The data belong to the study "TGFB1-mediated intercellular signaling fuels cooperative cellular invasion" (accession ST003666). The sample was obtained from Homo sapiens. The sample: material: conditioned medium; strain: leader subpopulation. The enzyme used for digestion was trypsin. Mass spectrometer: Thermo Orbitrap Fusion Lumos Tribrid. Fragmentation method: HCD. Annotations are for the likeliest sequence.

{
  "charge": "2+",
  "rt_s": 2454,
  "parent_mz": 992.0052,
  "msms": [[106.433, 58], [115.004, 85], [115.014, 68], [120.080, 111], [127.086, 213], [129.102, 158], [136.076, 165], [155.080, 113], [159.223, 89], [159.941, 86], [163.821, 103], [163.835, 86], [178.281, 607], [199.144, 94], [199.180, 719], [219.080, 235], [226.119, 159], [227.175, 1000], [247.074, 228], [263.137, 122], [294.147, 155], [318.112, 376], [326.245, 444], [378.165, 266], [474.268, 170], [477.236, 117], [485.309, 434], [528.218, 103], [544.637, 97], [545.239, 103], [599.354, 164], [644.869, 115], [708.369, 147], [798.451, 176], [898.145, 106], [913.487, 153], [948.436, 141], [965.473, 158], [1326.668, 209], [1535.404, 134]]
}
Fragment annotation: y4 at 474.268 | y6 +SF at 708.369 | y8 +QE at 965.473 | b2 +II at 227.175 | b3 +V at 326.245 | y1-18 at 129.102 | y8-17 at 948.436 | a2 at 199.180 | VYD internal at 378.165 | VVYD internal at 477.236 | F immonium at 120.080 | Y immonium at 136.076
Peptide: IIVVYDVTDQESFNNVK [probable]
Molecular formula: C89H139N21O30
Calculated monoisotopic mass: 1981.9997 Da
Mass error: -1.9 ppm
Bonds covered: 5 of 16
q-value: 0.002
Specificity: one end was not made by the enzyme
Order taken from the database: V4-D9, Q10-E11, S12-F13, N14-K17